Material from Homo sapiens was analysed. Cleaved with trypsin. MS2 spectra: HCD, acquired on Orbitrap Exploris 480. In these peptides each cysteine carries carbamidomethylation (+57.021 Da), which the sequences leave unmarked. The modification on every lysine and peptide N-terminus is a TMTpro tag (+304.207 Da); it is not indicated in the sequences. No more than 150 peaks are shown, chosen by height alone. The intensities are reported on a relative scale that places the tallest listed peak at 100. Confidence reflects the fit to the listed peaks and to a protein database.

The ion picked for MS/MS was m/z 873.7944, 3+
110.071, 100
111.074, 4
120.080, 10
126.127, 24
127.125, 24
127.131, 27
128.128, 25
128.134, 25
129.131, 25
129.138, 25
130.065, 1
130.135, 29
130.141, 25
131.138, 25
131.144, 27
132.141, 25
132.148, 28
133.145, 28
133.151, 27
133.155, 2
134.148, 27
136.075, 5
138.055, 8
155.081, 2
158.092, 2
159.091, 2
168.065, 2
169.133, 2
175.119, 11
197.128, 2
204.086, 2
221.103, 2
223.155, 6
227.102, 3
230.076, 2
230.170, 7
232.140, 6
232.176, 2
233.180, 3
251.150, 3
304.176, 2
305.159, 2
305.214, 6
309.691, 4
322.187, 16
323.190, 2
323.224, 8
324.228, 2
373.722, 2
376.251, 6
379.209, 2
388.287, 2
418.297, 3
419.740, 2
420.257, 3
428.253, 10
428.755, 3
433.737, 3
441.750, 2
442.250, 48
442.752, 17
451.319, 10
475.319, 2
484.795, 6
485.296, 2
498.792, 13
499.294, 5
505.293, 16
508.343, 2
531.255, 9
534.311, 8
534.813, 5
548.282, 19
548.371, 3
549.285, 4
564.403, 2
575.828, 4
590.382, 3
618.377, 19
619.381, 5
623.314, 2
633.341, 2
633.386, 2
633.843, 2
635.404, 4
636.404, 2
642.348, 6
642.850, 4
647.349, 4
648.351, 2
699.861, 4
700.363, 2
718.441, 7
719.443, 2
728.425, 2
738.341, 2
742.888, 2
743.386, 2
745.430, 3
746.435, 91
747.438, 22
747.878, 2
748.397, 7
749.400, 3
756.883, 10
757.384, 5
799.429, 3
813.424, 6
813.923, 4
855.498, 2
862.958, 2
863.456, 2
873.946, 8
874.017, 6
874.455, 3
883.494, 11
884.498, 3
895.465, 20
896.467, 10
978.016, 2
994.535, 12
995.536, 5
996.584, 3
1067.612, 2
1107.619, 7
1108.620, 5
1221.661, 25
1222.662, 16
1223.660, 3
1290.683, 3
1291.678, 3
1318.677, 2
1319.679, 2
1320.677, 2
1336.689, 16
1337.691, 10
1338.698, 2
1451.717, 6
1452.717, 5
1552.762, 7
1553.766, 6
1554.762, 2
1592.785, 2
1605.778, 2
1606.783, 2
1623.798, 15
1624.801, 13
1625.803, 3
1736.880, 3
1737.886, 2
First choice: AELQHIATDDNLVFTVPEFR
Estimated confidence: 0.99
Mods: only the fixed ones | Precursor error: -2.0 ppm | From protein: Collagen alpha-3(VI) chain (COL6A3, P12111) | Location: 387-406 | Species: Homo sapiens | Precursor neutral mass: 2618.361 Da
Peak assignments:
H immonium	110.071
H immonium isotope	111.074
F immonium	120.080
reporter ion	126.127
reporter ion	127.125
reporter ion	127.131
reporter ion	128.128
reporter ion	128.134
reporter ion	129.131
reporter ion	129.138
reporter ion	130.135
reporter ion	130.141
reporter ion	131.138
reporter ion	131.144
reporter ion	132.141
reporter ion	132.148
reporter ion	133.145
reporter ion	133.151
reporter ion	133.155
reporter ion	134.148
y1-NH3	158.092
int. VP-CO	169.133
y1	175.119
int. VP	197.128
int. HI-CO	223.155
int. PE	227.102
int. DN	230.076
int. HI	251.150
y2-H2O	304.176
y2-NH3	305.159
intact tag	305.214
y2	322.187
y2 isotope	323.190
b1	376.251
int. LQH	379.209
b5-NH3(2+)	433.737
b5(2+)	442.250
b5(2+) isotope	442.752
b6(2+)	498.792
b6(2+) isotope	499.294
b2	505.293
y4-NH3	531.255
b7(2+)	534.311
b7(2+) isotope	534.813
y4	548.282
y4 isotope	549.285
b8-H2O(2+)	575.828
a3	590.382
b3	618.377
b3 isotope	619.381
b9-H2O(2+)	633.341
b9-H2O(2+) isotope	633.843
b9(2+)	642.348
b9(2+) isotope	642.850
y5	647.349
y5 isotope	648.351
b10(2+)	699.861
b10(2+) isotope	700.363
a4	718.441
a4 isotope	719.443
b4-H2O	728.425
b4	746.435
b4 isotope	747.438
b11-H2O(2+)	747.878
y6	748.397
y6 isotope	749.400
b11(2+)	756.883
b11(2+) isotope	757.384
b12(2+)	813.424
b12(2+) isotope	813.923
a5	855.498
b13(2+)	862.958
b13(2+) isotope	863.456
b5	883.494
b5 isotope	884.498
y7	895.465
y7 isotope	896.467
b15-H2O(2+)	978.016
y8	994.535
y8 isotope	995.536
b6	996.584
b7	1067.612
y9	1107.619
y9 isotope	1108.620
y10	1221.661
y10 isotope	1222.662
y10 2nd isotope	1223.660
y11-H2O	1318.677
y11-H2O isotope	1319.679
y11-H2O 2nd isotope	1320.677
y11	1336.689
y11 isotope	1337.691
y11 2nd isotope	1338.698
y12	1451.717
y12 isotope	1452.717
y13	1552.762
y13 isotope	1553.766
y13 2nd isotope	1554.762
y14-H2O	1605.778
y14-NH3	1606.783
y14	1623.798
y14 isotope	1624.801
y14 2nd isotope	1625.803
y15	1736.880
y15 isotope	1737.886